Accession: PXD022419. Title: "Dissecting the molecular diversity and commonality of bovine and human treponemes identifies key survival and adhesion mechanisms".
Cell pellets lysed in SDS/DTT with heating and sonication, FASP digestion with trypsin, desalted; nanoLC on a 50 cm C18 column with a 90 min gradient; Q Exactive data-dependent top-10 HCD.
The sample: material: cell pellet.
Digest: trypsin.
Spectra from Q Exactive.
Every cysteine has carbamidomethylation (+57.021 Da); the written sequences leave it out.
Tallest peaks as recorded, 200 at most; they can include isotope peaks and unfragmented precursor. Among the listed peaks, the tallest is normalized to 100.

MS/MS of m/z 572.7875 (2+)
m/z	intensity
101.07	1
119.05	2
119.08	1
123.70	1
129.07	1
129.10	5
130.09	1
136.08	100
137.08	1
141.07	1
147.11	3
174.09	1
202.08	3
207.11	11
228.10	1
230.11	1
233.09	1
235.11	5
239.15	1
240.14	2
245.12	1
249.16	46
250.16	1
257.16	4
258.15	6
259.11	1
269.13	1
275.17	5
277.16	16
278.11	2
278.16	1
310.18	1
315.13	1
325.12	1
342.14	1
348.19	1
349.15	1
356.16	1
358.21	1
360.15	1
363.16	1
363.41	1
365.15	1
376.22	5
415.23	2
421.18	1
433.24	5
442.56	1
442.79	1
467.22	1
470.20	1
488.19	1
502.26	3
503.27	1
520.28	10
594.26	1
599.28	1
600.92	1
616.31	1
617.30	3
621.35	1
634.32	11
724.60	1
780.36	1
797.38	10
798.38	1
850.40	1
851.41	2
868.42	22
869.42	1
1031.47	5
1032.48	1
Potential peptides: {"LYAYNSGTQK": 0.99}
Molecular formula: C51H77N13O17 | Monoisotopic mass: 1143.5560 Da | Error: +3.8 ppm | Neutral mass: 1143.560 Da | Order taken from the database: none
Fragment ions: 147.11 -> y1, 275.17 -> y2, 376.22 -> y3, 433.24 -> y4, 520.28 -> y5, 634.32 -> y6, 797.38 -> y7, 868.42 -> y8, 1031.47 -> y9, 277.16 -> b2, 348.19 -> b3, 129.10 -> y1-H2O, 130.09 -> y1-NH3, 257.16 -> y2-H2O, 258.15 -> y2-NH3, 358.21 -> y3-H2O, 415.23 -> y4-H2O, 502.26 -> y5-H2O, 616.31 -> y6-H2O, 780.36 -> y7-NH3, 850.40 -> y8-H2O, 249.16 -> a2, 174.09 -> internal-NS-CO, 202.08 -> internal-NS, 207.11 -> internal-YA-CO, 230.11 -> internal-TQ, 235.11 -> internal-YA, 259.11 -> internal-NSG, 278.11 -> internal-YN, 349.15 -> internal-AYN, 360.15 -> internal-NSGT, 365.15 -> internal-YNS, 101.07 -> imm(Q), 136.08 -> imm(Y), 137.08 -> imm(Y) iso1, 250.16 -> a2 iso1, 278.16 -> b2 iso1, 503.27 -> y5-H2O iso1, 798.38 -> y7 iso1, 869.42 -> y8 iso1, 1032.48 -> y9 iso1